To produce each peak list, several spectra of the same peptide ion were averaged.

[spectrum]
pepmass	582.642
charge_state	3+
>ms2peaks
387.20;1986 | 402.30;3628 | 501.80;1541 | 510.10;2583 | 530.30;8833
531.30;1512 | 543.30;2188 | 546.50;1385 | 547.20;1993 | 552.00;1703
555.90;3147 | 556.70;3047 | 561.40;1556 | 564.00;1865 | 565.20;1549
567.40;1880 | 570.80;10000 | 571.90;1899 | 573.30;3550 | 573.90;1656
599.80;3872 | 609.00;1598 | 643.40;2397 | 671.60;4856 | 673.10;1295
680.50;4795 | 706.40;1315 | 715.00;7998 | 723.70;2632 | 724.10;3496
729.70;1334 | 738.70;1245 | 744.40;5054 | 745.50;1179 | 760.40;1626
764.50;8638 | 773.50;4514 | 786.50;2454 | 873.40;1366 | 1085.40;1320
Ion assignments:
387.20 b4
402.30 y3
501.80 b9^2+
530.30 y4
531.30 y4 isotope
543.30 b10-H2O^2+
567.40 y9^2+
599.80 b11-H2O^2+
609.00 b11^2+
643.40 y5
673.10 b12^2+
680.50 y11^2+
724.10 y12^2+
744.40 y6
745.50 y6 isotope
760.40 b7
773.50 y13^2+
786.50 b14^2+
873.40 b8 or y7
Sequences that fit:
1. LSVSPEM[+15.9949]LETLQNLR [near certain, 99%]
Mods: oxidation on M7 | Chemical formula: C74H128N20O26S | Theoretical neutral mass: 1744.9029 Da | Share of listed intensity explained: 46% | Bonds covered: 10 of 14 | Protein: Phosphomannomutase (pmm1, Q9UTJ2) | Position in protein: 29-43 | Species: Schizosaccharomyces pombe | Order not fixed by the main ion series: L1-S2, P5-E6, L8-E9, N13-L14

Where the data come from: Sample from Schizosaccharomyces pombe. The data were collected using CID fragmentation. Fragment tolerance: 0.5 m/z.